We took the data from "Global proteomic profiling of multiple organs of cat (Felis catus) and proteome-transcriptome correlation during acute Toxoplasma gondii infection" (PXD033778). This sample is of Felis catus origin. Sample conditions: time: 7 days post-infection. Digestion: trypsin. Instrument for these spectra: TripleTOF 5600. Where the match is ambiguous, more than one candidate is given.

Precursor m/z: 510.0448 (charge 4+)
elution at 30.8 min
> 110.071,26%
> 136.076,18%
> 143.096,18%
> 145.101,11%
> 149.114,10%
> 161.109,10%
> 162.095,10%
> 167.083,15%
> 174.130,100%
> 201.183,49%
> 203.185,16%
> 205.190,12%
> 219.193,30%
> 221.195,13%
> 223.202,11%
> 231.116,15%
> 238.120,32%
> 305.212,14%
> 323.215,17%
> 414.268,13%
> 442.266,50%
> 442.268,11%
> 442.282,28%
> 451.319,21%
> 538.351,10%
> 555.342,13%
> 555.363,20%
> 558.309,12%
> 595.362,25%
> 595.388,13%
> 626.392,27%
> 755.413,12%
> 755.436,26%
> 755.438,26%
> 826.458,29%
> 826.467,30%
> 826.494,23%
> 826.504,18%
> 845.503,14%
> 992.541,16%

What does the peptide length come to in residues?
The peptide has 14 residues.

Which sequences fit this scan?
[+304.2054]-HIAEAPSAFTLGSK[+304.2054]
P(correct): 0.99

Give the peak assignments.
y1 at 451.32; y2 at 538.35; y3 at 595.36; b1 at 442.27; b2 at 555.36; b3 at 626.39; b4 at 755.44; b5 at 826.47; b7-18 at 992.54; a1 at 414.27; imm H at 110.07; intact tag at 305.21

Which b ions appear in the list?
b1, b2, b3, b4 and b5.

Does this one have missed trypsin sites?
None.